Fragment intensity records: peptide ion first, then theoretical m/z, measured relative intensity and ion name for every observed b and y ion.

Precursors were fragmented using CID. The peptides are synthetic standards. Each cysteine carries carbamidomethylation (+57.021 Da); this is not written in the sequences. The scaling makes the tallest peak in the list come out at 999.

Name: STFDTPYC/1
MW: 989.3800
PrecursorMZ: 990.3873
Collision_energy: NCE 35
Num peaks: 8
342.112 40 y2
439.165 999 y3
540.212 80 y4
552.230 50 b5
649.283 20 b6
655.239 20 y5
802.308 50 y6
812.346 110 b7

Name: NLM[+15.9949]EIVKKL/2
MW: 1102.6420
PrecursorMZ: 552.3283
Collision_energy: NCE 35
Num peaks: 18
228.134 130 b2
260.197 160 y2
365.247 20 y6++
375.170 60 b3
388.292 120 y3
438.765 350 y7++
486.781 999 b8++
487.360 400 y4
495.307 450 y8++
504.212 90 b4
600.444 110 y5
617.296 180 b5
716.365 180 b6
729.487 130 y6
844.460 60 b7
876.522 250 y7
972.555 50 b8
989.606 20 y8

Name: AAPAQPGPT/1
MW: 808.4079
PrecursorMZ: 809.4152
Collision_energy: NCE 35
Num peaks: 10
274.140 10 y3
311.171 20 b4
371.193 819 y4
439.230 200 b5
499.251 60 y5
536.283 30 b6
593.304 100 b7
667.341 999 y7
690.357 40 b8
738.378 10 y8

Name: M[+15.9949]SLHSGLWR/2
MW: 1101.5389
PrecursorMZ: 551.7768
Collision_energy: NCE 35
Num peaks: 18
175.119 55 y1
235.075 139 b2
266.156 28 y4++
348.159 250 b3
361.198 139 y2
378.201 250 y6++
434.743 194 y7++
474.282 83 y3
478.259 111 y8++
485.218 250 b4
531.304 361 y4
572.250 83 b5
618.336 860 y5
742.355 111 b7
755.395 999 y6
868.479 166 y7
928.435 83 b8
955.511 28 y8